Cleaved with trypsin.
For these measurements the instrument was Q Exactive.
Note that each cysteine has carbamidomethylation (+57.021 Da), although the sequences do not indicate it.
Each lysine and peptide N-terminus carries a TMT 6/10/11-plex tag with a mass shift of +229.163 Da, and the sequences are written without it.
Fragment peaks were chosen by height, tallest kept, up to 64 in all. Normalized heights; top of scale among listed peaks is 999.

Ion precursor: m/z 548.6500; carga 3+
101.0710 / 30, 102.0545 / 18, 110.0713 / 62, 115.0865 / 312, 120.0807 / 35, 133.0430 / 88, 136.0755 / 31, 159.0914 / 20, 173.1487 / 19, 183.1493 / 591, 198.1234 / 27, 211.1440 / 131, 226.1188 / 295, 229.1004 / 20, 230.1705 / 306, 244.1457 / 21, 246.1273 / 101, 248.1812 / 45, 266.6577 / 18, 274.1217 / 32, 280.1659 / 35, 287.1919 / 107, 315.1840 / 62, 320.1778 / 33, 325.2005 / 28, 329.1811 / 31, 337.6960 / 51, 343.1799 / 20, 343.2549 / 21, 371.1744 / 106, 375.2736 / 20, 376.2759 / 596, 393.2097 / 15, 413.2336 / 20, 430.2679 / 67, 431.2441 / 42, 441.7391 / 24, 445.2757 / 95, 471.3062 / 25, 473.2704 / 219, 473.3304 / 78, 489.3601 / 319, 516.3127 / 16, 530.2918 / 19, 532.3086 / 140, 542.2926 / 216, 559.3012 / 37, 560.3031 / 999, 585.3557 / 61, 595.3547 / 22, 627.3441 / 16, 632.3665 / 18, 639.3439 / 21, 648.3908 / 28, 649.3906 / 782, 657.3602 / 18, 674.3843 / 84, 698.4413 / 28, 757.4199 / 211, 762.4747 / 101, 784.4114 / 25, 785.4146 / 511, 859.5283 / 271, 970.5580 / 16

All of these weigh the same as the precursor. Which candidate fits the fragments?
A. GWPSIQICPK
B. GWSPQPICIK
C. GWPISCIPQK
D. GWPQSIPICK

B fits best. Series b and y, matched ions: 5 for A, 12 for B, 3 for C and 8 for D.

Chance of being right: 0.99
Explained peaks: y1 (376.2759); y2 (489.3601); y3 (649.3906); y3++ (325.2005); y4 (762.4747); y5 (859.5283); y5++ (430.2679); b1 (287.1919); b2 (473.2704); b3 (560.3031); b4 (657.3602); b5 (785.4146); y3-NH3 (632.3665); y6-NH3 (970.5580); b3-H2O (542.2926); b4-H2O (639.3439); a2 (445.2757); a3 (532.3086); a5 (757.4199); int. PI-CO (183.1493); int. PQ-CO (198.1234); int. PI (211.1440); int. PQ (226.1188); int. IC-CO (246.1273); int. IC (274.1217); int. WSP (371.1744); immonium Q (101.0710); immonium C(cam) (133.0430); immonium W (159.0914); whole tag (230.1705)